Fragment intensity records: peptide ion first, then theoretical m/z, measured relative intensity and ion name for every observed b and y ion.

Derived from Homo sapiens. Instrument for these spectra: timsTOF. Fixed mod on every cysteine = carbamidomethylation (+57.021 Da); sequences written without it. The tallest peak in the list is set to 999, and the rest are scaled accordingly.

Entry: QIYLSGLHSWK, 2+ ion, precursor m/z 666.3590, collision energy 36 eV
242.150	534	b2
333.192	241	y2
405.213	368	b3
420.224	477	y3
518.297	316	b4
557.283	258	y4
605.329	436	b5
670.367	534	y5
727.389	241	y6
814.421	999	y7
927.505	545	y8
999.526	166	b9
1090.568	172	y9
1203.652	224	y10

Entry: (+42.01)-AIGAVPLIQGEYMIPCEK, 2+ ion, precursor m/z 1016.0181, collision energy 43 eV
227.139	317	b2
284.160	568	b3
355.198	999	b4
436.186	175	y3
454.266	616	b5
533.239	928	y4
646.323	265	y5
664.403	488	b7
777.363	114	y6
777.487	289	b8
905.545	360	b9
940.427	294	y7
1069.469	260	y8
1126.491	421	y9
1254.549	260	y10
1367.633	208	y11
1577.770	374	y13

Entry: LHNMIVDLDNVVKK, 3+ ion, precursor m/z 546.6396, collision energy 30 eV
251.150	607	b2
365.193	548	b3
374.276	481	y3
408.253	977	y7^2
465.766	496	y8^2
473.345	910	y4
496.234	422	b4
587.388	200	y5
609.318	237	b5
694.384	784	y12^2
702.414	392	y6
708.386	348	b6
762.914	370	y13^2
823.413	999	b7
930.525	422	y8
1029.594	740	y9
1165.567	496	b10

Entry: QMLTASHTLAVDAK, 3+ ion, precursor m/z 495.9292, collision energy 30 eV
218.150	373	y2
333.177	247	y3
427.740	824	y8^2
432.245	204	y4
471.256	800	y9^2
474.238	664	b4
492.253	398	b9^2
503.282	572	y5
506.775	616	y10^2
557.299	606	y11^2
613.841	718	y12^2
616.366	597	y6
632.307	204	b6
670.337	291	b13^2
679.361	446	y13^2
717.414	999	y7
854.473	330	y8
941.505	320	y9
1012.542	262	y10
1113.590	340	y11
1226.674	150	y12